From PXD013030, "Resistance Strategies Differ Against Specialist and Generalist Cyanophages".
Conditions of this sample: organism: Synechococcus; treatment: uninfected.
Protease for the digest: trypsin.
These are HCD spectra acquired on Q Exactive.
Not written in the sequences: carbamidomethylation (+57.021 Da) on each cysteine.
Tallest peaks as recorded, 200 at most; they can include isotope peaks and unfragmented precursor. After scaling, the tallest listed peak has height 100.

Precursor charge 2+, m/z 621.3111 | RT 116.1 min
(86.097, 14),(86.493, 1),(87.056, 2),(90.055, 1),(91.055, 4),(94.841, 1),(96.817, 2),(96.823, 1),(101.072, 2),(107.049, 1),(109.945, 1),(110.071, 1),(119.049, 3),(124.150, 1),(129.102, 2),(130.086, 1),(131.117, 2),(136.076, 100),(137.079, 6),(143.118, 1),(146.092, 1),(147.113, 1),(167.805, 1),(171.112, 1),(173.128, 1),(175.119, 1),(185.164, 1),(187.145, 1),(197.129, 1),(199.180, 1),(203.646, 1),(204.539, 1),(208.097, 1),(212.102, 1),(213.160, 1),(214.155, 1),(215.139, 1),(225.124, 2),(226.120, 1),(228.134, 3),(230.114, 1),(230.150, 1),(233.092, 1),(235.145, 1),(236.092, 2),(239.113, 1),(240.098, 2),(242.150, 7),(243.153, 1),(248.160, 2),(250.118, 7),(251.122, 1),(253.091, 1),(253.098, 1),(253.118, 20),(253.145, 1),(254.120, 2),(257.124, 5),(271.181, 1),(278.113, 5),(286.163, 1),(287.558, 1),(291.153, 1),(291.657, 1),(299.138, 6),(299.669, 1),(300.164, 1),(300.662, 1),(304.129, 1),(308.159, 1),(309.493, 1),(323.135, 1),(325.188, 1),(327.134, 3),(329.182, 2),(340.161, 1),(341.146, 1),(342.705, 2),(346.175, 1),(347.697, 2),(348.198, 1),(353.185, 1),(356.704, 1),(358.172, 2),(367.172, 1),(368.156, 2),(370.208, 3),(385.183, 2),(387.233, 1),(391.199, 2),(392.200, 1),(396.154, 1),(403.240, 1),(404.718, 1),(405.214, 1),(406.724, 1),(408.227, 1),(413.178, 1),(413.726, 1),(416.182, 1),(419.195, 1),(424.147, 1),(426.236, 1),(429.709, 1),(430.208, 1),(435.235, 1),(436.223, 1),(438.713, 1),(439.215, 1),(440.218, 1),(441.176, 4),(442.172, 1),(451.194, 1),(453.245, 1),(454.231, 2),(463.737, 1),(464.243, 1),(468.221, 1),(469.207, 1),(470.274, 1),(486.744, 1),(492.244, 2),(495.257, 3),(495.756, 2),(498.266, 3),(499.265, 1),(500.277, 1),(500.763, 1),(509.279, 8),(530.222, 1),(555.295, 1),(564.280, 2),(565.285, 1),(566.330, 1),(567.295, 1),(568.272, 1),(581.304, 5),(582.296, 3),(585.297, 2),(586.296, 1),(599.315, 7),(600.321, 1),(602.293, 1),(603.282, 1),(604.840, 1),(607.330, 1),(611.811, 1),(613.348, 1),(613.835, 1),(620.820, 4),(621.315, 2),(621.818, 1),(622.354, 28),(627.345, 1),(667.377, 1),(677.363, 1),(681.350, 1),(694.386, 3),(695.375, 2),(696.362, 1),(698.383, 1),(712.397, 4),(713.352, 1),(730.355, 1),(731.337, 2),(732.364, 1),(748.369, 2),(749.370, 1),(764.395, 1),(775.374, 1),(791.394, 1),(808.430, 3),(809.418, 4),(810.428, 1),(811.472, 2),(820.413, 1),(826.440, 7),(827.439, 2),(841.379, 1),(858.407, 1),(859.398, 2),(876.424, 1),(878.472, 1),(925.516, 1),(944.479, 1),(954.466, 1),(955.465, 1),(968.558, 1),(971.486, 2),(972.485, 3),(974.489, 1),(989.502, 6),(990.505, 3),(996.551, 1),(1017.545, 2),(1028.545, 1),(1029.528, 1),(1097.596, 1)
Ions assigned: y1 +A = 90.06; y2 +Y = 253.12; y3 +Y = 416.18; y4 +N = 530.22; b2 +IQ = 242.15; b3 +Q = 370.21; b4 +Q = 498.27; b5 +T = 599.32; b6 +I = 712.40; b7 +N = 826.44; b8 +Y = 989.50; b2-NH3 = 225.12; b3-NH3 = 353.19; b5-H2O = 581.30; b6-H2O = 694.39; b6-NH3 = 695.38; b7-H2O = 808.43; b7-NH3 = 809.42; b8-H2O = 971.49; b8-NH3 = 972.49; a2 = 214.16; a4 = 470.27; p 2+ = 621.32; int(TI-CO) = 187.15; int(TI-H2O) = 197.13; int(QT-H2O) = 212.10; int(TI) = 215.14; int(IN) = 228.13; int(QT) = 230.11; int(NY-CO) = 250.12; int(QQ) = 257.12; int(NY) = 278.11; int(YY-CO) = 299.14; int(YY) = 327.13; int(TIN) = 329.18; int(QQT-H2O) = 340.16; int(QQT) = 358.17; int(QQQ) = 385.18; int(INY) = 391.20; int(NYY) = 441.18; int(TINY) = 492.24; L/I immonium = 86.10; N immonium = 87.06; Q immonium = 101.07; Y immonium = 136.08; Y immonium isotope = 137.08; b2 isotope = 243.15; int(NY-CO) isotope = 251.12; y2 isotope = 254.12; int(INY) isotope = 392.20; b5 isotope = 600.32; p 2+ isotope = 621.82; b7-NH3 isotope = 810.43; b7 isotope = 827.44; b8 isotope = 990.51
Suggested sequence: IQQQTINYYA, probability 99%
Chemical formula: C56H84N14O18
Calculated mass: 1240.6088 Da
Matched intensity: 63%
Bond coverage: 8 of 9
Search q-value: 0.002